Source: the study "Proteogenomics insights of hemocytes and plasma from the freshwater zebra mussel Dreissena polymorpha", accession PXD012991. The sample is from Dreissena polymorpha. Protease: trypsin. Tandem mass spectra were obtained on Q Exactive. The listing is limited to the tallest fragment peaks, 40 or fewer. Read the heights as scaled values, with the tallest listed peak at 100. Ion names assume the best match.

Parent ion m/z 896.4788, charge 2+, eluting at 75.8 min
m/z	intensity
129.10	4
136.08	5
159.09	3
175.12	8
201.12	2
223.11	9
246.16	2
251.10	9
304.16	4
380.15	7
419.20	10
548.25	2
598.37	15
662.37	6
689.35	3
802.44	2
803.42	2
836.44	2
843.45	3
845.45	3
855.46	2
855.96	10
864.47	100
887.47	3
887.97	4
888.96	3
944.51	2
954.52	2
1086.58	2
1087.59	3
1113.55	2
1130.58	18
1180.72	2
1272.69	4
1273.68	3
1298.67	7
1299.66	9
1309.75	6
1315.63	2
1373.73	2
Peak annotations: y(1)+ (175.12), y(2)+ (246.16), y(6)+ (662.37), y(13)+ (1373.73), b(3)+ (419.20), b(4)+ (548.25), b(7)+ (845.45), b(10)+ (1130.58), y(6)-CH4SO+ (598.37), y(13)-CH4SO+ (1309.75), b(10)-NH3+ (1113.55), precursor-CH4SO++ (864.47), precursor-H2O++ (887.47), precursor-H2O++ 13C (887.97)
Putative peptide: RFDEILAVADGIM(ox)VAR
Confidence: 0.90
Alternative assignments: n/a
Mods: oxidation on M13
Chemical formula: C78H130N22O24S
Mass error: +4.5 ppm
Explained intensity: 63%
Cleavages seen: 6 of 15
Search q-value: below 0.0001
Taxon: Dreissena polymorpha